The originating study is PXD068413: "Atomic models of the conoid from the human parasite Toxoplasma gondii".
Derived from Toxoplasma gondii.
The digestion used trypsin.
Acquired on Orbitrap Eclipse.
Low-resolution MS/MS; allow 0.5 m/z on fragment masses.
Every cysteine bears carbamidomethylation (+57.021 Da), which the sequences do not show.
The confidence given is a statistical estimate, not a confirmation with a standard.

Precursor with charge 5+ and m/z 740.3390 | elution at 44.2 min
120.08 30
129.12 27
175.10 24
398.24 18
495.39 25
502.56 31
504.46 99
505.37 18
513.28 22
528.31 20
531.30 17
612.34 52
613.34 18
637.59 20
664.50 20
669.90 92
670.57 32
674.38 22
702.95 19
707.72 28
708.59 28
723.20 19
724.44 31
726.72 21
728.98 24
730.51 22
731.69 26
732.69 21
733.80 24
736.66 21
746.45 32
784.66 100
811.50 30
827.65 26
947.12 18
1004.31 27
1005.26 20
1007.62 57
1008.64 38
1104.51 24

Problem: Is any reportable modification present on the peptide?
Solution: Negative.

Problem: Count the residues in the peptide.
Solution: It has 32 residues.

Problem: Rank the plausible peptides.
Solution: FLHDVFDDDNEDDNPSNTKQESKPVSPVHTDR - almost certain

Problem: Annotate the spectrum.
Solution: 120.08 [imm F] | 175.10 [y1] | 398.24 [b3] | 504.46 [y9++] | 513.28 [b4] | 528.31 [y4] | 612.34 [b5] | 613.34 [b5 isotope] | 637.59 [y17+++] | 669.90 [y18+++] | 674.38 [b11++] | 707.72 [y19+++] | 724.44 [y6] | 746.45 [y20+++] | 784.66 [y21+++] | 811.50 [y7] | 827.65 [y22+++] | 1004.31 [y18++] | 1007.62 [y9] | 1008.64 [y9 isotope] | 1104.51 [b9]